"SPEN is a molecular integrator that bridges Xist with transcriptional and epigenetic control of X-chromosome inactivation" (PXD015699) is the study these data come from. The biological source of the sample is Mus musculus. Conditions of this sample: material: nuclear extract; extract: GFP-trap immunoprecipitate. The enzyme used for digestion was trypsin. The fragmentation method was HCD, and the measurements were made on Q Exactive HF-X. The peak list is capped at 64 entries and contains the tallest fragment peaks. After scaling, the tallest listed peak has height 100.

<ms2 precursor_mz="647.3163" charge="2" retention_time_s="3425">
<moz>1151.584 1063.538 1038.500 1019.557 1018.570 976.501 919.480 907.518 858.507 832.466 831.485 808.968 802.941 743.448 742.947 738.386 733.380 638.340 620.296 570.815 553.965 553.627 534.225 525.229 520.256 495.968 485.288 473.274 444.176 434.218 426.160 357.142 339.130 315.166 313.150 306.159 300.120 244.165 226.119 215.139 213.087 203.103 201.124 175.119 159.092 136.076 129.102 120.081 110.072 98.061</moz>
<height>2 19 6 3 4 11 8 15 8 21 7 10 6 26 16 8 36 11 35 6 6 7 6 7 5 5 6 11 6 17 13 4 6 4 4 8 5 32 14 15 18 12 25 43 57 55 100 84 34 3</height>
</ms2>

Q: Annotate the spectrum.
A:
y1 +R: 175.119
y2 +M: 306.159
y3 +Q: 434.218
y4 +W: 620.296
y5 +L: 733.380
y7 +SV: 919.480
y8 +G: 976.501
y9 +S: 1063.538
b2-H2O: 213.087
b3-H2O: 300.120
b4-H2O: 357.142
b5-H2O: 444.176
a2: 203.103
imm. W: 159.092

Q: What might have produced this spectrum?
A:
* ETSGSVLWQMR [confident]

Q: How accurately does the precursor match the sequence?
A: A theoretical m/z of 647.3164 puts the error at -0.2 ppm.

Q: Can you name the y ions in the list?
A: y1, y2, y3, y4, y5, y7, y8 and y9.

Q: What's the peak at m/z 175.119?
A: That's y1 at m/z 175.119, in other words the last residue (R), charge 1+.